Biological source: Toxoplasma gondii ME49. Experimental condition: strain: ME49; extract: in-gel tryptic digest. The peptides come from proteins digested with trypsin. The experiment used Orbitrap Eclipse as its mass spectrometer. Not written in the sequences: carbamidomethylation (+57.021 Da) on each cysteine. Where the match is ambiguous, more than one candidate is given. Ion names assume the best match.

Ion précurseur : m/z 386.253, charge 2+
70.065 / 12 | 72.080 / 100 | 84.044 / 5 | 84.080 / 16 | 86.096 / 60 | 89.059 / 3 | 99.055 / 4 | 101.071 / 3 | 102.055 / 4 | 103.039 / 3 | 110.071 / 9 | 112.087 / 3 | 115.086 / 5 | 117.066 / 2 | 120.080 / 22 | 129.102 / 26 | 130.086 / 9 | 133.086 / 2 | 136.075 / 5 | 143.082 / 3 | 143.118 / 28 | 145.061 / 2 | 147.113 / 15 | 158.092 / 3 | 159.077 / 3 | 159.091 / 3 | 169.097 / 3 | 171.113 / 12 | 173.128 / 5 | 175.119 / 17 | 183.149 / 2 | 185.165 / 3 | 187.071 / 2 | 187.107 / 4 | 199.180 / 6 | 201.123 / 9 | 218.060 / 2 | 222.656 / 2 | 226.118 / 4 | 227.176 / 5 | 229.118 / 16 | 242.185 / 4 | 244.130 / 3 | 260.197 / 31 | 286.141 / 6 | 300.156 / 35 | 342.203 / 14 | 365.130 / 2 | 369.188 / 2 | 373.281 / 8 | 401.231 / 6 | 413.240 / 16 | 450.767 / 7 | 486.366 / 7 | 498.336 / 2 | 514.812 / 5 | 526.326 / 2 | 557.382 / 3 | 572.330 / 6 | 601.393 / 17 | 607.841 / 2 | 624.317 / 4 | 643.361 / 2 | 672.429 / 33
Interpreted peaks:
| m/z | ion |
|---|---|
| 147.113 | y1 |
| 260.197 | y2 |
| 373.281 | y3 |
| 486.366 | y4 |
| 601.393 | y5 |
| 672.429 | y6 |
| 171.113 | b2 |
| 286.141 | b3 |
| 129.102 | y1-H2O |
| 130.086 | y1-NH3 |
| 242.185 | y2-H2O |
| 143.118 | a2 |
| 159.077 | int AD-CO |
| 187.071 | int AD |
| 199.180 | int LI-CO |
| 201.123 | int DL-CO |
| 227.176 | int LI |
| 229.118 | int DL |
| 300.156 | int ADL |
| 342.203 | int DLI |
| 413.240 | int ADLI |
| 72.080 | Imm-V |
| 84.080 | Imm-K-NH3 |
| 86.096 | Imm-L/I |
Match: VADLILK 99%
Modified residues: none
Formula: C36H66N8O10
Calculated monoisotopic mass: 770.4902 Da
Explained intensity: 72%
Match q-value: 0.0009
Protein match: polynucleotide adenylyltransferase (TGME49_226080, S8EXJ5)
Residues: 411-417
Order not shown by the fragments: none